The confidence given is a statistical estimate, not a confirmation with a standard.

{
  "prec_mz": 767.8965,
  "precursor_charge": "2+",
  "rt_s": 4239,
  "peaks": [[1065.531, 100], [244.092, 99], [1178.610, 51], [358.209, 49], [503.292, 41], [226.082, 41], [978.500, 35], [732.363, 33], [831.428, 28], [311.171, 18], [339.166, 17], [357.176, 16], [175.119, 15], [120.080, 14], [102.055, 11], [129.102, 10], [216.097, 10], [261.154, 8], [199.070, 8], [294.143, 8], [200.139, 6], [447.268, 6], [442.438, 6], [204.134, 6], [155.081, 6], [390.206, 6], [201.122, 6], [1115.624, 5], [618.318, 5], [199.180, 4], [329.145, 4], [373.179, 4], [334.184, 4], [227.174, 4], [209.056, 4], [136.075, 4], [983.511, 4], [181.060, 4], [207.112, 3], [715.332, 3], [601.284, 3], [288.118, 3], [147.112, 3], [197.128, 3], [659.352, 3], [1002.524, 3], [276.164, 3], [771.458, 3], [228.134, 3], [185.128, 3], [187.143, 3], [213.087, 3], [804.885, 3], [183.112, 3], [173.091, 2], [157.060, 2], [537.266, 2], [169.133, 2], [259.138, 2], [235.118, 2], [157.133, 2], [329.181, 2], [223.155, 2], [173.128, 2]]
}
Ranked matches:
  ENILSFVNDINTR	tentative, 50%
  ENLLSFVNDINTR	tentative, 50%
Observed mass: 1533.778 Da
Peak labels for the first candidate: 175.119 (y1), 276.164 (y2), 390.206 (y3), 503.292 (y4), 618.318 (y5), 732.363 (y6), 831.428 (y7), 978.500 (y8), 1065.531 (y9), 1178.610 (y10), 244.092 (b2), 357.176 (b3), 259.138 (y2-NH3), 373.179 (y3-NH3), 601.284 (y5-NH3), 715.332 (y6-NH3), 226.082 (b2-H2O), 339.166 (b3-H2O), 102.055 (a1), 216.097 (a2), 329.181 (a3), 173.128 (int(LS-CO)), 183.112 (int(LS-H2O)), 199.180 (int(IL-CO)), 200.139 (int(NI-CO)), 201.122 (int(LS)), 227.174 (int(IL)), 228.134 (int(NI)), 329.145 (int(VND)), 120.080 (immonium F)
Probable co-eluting peptide: VPHIPVAGETILAETADIIPGGK, charge 3, m/z 766.76; its peaks: 147.112 (y1), 197.128 (b2), 204.134 (y2), 261.154 (y3), 334.184 (b3), 358.209 (y4), 447.268 (b4)

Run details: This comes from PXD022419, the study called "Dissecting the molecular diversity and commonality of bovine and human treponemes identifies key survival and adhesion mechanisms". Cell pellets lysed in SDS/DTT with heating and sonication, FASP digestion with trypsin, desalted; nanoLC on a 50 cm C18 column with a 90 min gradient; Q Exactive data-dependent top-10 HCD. Sample conditions: material: cell pellet. Peptides were generated by digestion with trypsin. Data were collected on Q Exactive.